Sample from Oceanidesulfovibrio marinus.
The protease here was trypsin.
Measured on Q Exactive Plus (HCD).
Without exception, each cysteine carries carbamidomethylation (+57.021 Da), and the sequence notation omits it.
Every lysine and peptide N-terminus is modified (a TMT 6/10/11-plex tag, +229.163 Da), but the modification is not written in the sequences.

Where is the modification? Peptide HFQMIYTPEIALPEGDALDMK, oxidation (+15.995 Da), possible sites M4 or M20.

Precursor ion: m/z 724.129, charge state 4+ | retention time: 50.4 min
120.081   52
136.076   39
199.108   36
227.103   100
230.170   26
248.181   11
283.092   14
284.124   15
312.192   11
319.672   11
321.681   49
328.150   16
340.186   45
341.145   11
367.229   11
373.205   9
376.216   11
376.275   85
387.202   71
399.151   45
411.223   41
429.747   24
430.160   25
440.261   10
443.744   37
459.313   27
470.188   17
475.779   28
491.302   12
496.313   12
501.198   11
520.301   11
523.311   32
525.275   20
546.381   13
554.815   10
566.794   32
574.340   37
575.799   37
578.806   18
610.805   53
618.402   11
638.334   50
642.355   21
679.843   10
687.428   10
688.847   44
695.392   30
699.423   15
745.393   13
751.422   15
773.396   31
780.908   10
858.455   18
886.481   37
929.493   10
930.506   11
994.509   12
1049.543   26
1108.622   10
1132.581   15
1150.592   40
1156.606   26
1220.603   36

b4^2 at 387.202, y9^2 at 610.805 and y3 at 638.334 can be explained by M20 but not by M4. It is on M20, making the peptide HFQMIYTPEIALPEGDALDM[+15.9949]K.

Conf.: very strong, 99%
Assigned peaks:
imm F: 120.081
imm Y: 136.076
TP internal: 199.108
PE internal: 227.103
cleaved tag: 230.170
PEG internal: 284.124
y3^2: 319.672
b3^2: 321.681
TPE internal: 328.150
PEI internal: 340.186
b1: 367.229
y4^2: 376.216
y1: 376.275
b4^2: 387.202
PEGD internal: 399.151
PEIA internal: 411.223
b5^2: 443.744
y2-CH4SO: 459.313
PEGDA internal: 470.188
y2: 523.311
b6^2: 525.275
b7-H2O^2: 566.794
y3-CH4SO: 574.340
b7^2: 575.799
y9-CH4SO^2: 578.806
y9^2: 610.805
y3: 638.334
b3: 642.355
b9-H2O^2: 679.843
y4-CH4SO: 687.428
b9^2: 688.847
b10^2: 745.393
y4: 751.422
b4: 773.396
b11^2: 780.908
b5: 886.481
y7-CH4SO: 930.506
y7: 994.509
b6: 1049.543
b7-H2O: 1132.581
b7: 1150.592
y9-CH4SO: 1156.606
y9: 1220.603